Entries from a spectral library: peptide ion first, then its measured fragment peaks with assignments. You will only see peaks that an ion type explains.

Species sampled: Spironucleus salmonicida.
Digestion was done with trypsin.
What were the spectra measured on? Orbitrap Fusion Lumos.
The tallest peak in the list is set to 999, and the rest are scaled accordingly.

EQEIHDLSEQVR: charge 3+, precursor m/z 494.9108
175.118 413 y1
201.123 66 internal LS
240.097 728 b2-H2O
251.149 72 internal IH
253.092 340 internal HD
274.186 255 y2
366.175 181 internal IHD
385.218 200 y3-NH3
402.245 678 y3
483.242 98 y8-H2O²⁺
492.247 977 y8²⁺
513.276 93 y4-H2O
531.287 999 y4
548.787 101 y9²⁺
604.306 171 y10-H2O²⁺
604.804 180 y10-H2O²⁺ 13C
613.312 184 y10²⁺
618.318 951 y5
668.826 298 y11-NH3²⁺
731.402 554 y6
734.308 457 b6-H2O
846.430 796 y7
983.485 194 y8
Estimated confidence: 99%

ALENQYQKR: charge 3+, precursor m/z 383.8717
136.076 64 Y immonium
157.133 679 a2
175.119 301 y1
185.128 81 b2
243.108 60 internal NQ
303.213 303 y2
353.187 226 y5-NH3²⁺
418.721 323 y6²⁺
431.272 458 y3
474.237 966 y7-H2O²⁺
483.243 490 y7²⁺
539.784 292 y8²⁺
594.335 999 y4
705.367 291 y5-NH3
722.394 477 y5
819.404 71 y6-NH3
836.435 443 y6
847.398 76 b7
965.482 102 y7
Estimated confidence: 99%